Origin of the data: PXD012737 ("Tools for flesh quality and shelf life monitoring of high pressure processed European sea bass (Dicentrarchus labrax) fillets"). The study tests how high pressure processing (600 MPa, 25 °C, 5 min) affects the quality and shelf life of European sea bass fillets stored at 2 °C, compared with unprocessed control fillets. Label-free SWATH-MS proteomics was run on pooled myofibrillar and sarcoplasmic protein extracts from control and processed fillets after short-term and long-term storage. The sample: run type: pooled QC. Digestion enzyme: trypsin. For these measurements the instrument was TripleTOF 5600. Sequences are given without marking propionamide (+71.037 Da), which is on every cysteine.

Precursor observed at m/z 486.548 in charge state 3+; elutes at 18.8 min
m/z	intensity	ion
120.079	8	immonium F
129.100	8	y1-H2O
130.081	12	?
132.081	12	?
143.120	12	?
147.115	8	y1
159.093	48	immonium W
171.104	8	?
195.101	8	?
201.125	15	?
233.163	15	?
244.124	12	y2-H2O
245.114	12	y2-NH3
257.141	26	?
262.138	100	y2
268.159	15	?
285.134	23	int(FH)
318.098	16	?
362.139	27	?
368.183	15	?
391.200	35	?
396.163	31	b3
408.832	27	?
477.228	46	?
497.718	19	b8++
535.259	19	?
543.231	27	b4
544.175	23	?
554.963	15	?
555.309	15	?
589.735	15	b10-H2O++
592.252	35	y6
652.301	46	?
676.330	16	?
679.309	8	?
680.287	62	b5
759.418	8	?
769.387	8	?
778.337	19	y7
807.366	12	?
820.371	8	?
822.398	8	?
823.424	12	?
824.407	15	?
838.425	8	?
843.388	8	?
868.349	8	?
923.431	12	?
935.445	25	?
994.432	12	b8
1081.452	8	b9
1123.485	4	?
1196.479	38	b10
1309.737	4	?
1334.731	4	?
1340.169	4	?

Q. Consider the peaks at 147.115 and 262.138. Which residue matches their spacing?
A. Delta = 115.023; match: aspartate (D) (residue mass 115.027).

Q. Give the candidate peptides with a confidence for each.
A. (pyro)-QFHFHWGASDDK
Estimated probability: 99%

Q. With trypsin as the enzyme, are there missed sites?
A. No site was missed.

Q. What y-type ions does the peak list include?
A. y1, y2, y6 and y7.

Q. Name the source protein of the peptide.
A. Carbonic anhydrase (A0A8C4HQX5), residues 93 to 104; the same sequence is also encoded elsewhere (other genes: 1).